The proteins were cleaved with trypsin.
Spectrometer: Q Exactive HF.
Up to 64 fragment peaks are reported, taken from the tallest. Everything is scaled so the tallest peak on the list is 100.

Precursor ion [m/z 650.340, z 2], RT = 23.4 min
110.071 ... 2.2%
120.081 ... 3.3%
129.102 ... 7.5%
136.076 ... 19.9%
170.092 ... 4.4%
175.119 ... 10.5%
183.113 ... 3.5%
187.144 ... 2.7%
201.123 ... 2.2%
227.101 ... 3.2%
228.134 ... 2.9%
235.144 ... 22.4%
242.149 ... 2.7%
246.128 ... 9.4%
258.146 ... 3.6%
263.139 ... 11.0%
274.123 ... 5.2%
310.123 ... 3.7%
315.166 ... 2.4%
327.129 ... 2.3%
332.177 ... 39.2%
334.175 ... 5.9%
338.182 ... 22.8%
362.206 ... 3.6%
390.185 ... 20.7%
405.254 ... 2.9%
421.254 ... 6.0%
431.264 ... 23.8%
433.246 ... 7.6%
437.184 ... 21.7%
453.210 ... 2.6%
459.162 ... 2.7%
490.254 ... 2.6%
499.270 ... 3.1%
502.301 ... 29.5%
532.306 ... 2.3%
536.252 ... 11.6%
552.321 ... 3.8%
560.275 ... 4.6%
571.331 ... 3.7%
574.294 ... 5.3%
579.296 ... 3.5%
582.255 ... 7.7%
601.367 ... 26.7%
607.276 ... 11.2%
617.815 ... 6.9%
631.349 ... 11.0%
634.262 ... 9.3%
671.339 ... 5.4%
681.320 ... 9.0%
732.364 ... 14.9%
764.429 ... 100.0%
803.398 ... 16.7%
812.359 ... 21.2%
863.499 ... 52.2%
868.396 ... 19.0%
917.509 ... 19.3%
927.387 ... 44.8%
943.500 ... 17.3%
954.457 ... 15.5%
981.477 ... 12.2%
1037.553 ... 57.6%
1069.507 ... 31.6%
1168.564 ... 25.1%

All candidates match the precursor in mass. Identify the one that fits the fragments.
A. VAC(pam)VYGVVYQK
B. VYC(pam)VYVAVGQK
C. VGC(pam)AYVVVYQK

Selected: B, VYC(pam)VYVAVGQK. Matched b and y ions: 0 for A, 9 for B and 0 for C.

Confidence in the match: 90%
Peak assignments:
431.264 → y4
502.301 → y5
601.367 → y6
764.429 → y7
863.499 → y8
1037.553 → y9
263.139 → b2
437.184 → b3
536.252 → b4
129.102 → y1-H2O
258.146 → y2-NH3
315.166 → y3-NH3
681.320 → b5-H2O
235.144 → a2
228.134 → int(AVG)
246.128 → int(C(pam)V-CO)
274.123 → int(C(pam)V)
334.175 → int(YVA)
362.206 → int(VYV)
433.246 → int(VYVA)
136.076 → Y immonium